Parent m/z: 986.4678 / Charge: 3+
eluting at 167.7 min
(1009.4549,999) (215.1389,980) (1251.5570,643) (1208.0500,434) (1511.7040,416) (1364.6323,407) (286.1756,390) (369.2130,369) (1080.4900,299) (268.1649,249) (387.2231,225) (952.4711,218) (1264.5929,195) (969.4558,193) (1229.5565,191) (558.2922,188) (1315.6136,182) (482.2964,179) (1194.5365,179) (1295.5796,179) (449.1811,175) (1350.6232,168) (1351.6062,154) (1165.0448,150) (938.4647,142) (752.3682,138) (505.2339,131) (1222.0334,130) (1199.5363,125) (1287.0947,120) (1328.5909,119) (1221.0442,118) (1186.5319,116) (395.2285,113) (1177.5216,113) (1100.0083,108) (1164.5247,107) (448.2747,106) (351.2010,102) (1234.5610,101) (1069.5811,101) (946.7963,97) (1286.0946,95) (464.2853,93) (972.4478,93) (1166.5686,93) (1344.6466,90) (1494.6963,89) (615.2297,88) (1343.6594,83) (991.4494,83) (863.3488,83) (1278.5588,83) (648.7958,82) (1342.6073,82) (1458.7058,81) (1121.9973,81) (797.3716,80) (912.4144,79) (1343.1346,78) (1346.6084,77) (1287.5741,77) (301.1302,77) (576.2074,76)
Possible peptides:
1) TLATLSENNMEAK[+43.0058]FLGNAPC[+57.0215]GHYTFK | 99%
PTMs: carbamylation on K13 and carbamidomethylation on C20
Formula: C129H197N35O41S2
Monoisotopic mass: 2956.3848 Da
Explained intensity: 60%
Bonds covered: 14 of 25
Precursor neutral mass: 2956.382 Da
Residues whose order the peaks leave open: T1-L2, S6-K13, G21-H22, T24-K26
Fragment ions: b(2)+ at 215.1389; b(3)-H2O+ at 268.1649; b(3)+ at 286.1756; int(HY) at 301.1302; b(4)-H2O+ at 369.2130; b(4)+ at 387.2231; y(3)+ at 395.2285; b(5)-H2O+ at 482.2964; y(8)++ at 505.2339; y(4)+ at 558.2922; int(PC[+57.0215]GHY) at 615.2297; y(6)+ at 752.3682; b(14)++ at 797.3716; y(7)+ at 912.4144; y(8)-H2O+ at 991.4494; y(8)+ at 1009.4549; y(9)+ at 1080.4900; y(10)-NH3+ at 1177.5216; b(11)-H2O+ at 1186.5319; y(10)+ at 1194.5365; y(21)-NH3++ at 1221.0442; y(21)++ at 1229.5565; y(11)+ at 1251.5570; y(22)++ at 1286.0946; y(12)+ at 1364.6323; y(13)-NH3+ at 1494.6963; y(13)+ at 1511.7040

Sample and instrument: This one is from Homo sapiens. Conditions of this sample: strain: LoVo. Protease: trypsin. Fragmentation | HCD.